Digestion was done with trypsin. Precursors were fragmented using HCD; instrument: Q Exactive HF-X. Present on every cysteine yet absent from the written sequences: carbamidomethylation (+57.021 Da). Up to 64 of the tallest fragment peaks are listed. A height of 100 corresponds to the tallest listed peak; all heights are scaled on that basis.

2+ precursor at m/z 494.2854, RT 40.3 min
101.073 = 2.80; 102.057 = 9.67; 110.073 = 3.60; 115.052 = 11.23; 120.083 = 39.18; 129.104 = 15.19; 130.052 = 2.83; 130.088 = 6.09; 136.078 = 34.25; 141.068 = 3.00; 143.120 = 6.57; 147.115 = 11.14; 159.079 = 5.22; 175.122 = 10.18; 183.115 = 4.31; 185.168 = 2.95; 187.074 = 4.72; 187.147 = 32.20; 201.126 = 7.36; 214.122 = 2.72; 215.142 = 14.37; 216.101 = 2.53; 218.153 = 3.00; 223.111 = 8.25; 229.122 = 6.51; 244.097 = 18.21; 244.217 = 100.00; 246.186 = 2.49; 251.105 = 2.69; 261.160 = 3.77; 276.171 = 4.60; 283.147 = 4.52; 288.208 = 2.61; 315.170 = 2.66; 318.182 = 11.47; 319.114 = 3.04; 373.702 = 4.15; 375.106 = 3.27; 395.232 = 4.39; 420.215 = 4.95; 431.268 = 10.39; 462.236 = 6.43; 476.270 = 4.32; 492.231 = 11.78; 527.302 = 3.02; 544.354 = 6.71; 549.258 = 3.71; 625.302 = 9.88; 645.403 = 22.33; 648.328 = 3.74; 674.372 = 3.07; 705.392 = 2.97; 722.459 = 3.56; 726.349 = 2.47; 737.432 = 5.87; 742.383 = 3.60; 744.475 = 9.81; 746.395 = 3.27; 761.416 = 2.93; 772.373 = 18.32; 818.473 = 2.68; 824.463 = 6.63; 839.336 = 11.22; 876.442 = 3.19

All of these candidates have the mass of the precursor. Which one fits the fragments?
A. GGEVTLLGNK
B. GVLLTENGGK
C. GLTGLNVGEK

A

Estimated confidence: very high, 99%
Peak identities:
y6: 645.40
b3: 244.10
y1-H2O: 129.10
y3: 318.18
b2: 115.05
y1: 147.12
y4: 431.27
y7: 744.48
immonium E: 102.06
y5: 544.35
y1-NH3: 130.09
y2: 261.16
a3: 216.10